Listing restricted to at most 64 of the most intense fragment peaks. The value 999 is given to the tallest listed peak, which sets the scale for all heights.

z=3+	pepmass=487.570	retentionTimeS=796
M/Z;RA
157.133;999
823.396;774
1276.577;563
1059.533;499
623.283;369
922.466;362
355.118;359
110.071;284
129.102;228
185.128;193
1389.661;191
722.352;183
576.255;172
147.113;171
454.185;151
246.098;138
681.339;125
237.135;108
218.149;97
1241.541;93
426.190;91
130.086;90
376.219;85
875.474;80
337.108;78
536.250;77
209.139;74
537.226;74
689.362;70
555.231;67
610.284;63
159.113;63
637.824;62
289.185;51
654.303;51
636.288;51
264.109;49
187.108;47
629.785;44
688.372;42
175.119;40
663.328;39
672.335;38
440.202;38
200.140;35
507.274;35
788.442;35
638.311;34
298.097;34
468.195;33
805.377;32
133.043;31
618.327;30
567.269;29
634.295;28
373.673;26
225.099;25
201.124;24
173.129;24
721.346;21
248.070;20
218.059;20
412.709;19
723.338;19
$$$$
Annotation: 147.113 = y1 +K, 218.149 = y2 +A, 289.185 = y3 +A, 376.219 = y4 +S, 536.250 = y5 +C(+57.02), 623.283 = y6 +S, 722.352 = y7 +V, 823.396 = y8 +T, 922.466 = y9 +V, 1059.533 = y10 +H, 610.284 = y11(2+) +C(+57.02), 1276.577 = y12 +G, 1389.661 = y13 +L, 185.128 = b2 +AL, 638.311 = b6, 129.102 = y1-H2O, 130.086 = y1-NH3, 200.140 = y2-H2O, 201.124 = y2-NH3, 629.785 = y12-H2O(2+), 721.346 = b7-H2O, 157.133 = a2, 159.113 = int. VS-CO, 187.108 = int. VS, 209.139 = int. HV-CO, 218.059 = int. GC(+57.02), 237.135 = int. HV, 248.070 = int. SC(+57.02), 298.097 = int. C(+57.02)H, 355.118 = int. GC(+57.02)H, 454.185 = int. GC(+57.02)HV, 110.071 = immonium H, 133.043 = immonium C(cam)
Leading candidate: ALGC(+57.02)HVTVSC(+57.02)SAAK
Reliability: 99%
Next best: n/a
PTMs: carbamidomethylation on C4 and carbamidomethylation on C10
Share of listed intensity explained: 79%
Backbone bonds with an ion: 13 of 13
Species: Sordaria macrospora
Measured neutral mass: 1459.688 Da

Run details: The sample comes from Sordaria macrospora. Sample conditions: strain: R19027 (wild type); genotype: wild type; genome: PRJNA391581; material: mycelium; time: 7 days; medium: BMM liquid medium; method: trypsin digestion, pH 8. The proteins underwent trypsin digestion.